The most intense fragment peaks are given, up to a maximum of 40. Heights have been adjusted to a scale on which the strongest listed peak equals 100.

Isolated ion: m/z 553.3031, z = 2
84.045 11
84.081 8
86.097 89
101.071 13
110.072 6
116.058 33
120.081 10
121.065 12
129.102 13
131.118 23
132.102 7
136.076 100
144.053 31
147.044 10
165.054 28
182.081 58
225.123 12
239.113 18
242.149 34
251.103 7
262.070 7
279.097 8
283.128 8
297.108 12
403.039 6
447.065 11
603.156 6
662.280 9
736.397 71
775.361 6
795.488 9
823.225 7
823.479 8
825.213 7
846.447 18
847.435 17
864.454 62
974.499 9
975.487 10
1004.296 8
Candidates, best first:
* LQQPRSLTY	99%
Modifications: none; Theoretical neutral mass: 1104.5928 Da; Mass error: -1.0 ppm; Bond coverage: 4 of 8; From protein: Trifunctional purine biosynthetic protein adenosine-3 (GART, P22102); Organism: Homo sapiens; Measured neutral mass: 1104.592 Da; Order taken from the database: L1-Q2, P4-L7
Fragment annotation:
m/z 84.045: Q-NH3 immonium
m/z 86.097: L/I immonium
m/z 101.071: Q immonium
m/z 136.076: Y immonium
m/z 182.081: y1
m/z 225.123: b2-NH3
m/z 242.149: b2
m/z 283.128: y2
m/z 736.397: y6
m/z 823.479: b7
m/z 846.447: y7-H2O
m/z 847.435: y7-NH3
m/z 864.454: y7
m/z 974.499: y8-H2O
m/z 975.487: y8-NH3

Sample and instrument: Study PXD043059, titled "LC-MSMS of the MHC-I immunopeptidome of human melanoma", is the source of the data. organism=Homo sapiens. Sample details: extract: MHC class I immunoprecipitated peptides. Protease treatment was omitted before the peptides were measured. Data acquired on orbitrap.